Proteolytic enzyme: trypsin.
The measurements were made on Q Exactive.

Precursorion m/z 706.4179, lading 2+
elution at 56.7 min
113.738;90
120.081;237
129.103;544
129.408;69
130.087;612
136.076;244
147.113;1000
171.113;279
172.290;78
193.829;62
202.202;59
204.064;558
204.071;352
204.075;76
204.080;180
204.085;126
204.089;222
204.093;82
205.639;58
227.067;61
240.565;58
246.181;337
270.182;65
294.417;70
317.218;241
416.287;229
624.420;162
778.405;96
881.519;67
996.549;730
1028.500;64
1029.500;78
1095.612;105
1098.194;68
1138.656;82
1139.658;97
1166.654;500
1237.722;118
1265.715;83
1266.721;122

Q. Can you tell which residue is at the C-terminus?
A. Lysine (K)

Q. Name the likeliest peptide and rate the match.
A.
* RIQILQEDVAVK (99%)

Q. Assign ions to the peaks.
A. 129.10 (y1-H2O), 130.09 (y1-NH3), 147.11 (y1), 171.11 (internal VA), 246.18 (y2), 270.18 (internal VAV), 317.22 (y3), 416.29 (y4), 624.42 (b5), 881.52 (b7), 996.55 (b8), 1095.61 (b9), 1138.66 (a10), 1139.66 (a10 isotope), 1166.65 (b10), 1237.72 (y11-H2O), 1265.72 (b11), 1266.72 (b11 isotope)

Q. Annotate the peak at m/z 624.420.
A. The peak at m/z 624.420 belongs to b5, i.e. the first 5 residues (RIQIL), charge 1+.

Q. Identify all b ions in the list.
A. b5, b7, b8, b9, b10 and b11.

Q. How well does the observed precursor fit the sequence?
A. A theoretical m/z of 706.4170 puts the error at +1.3 ppm.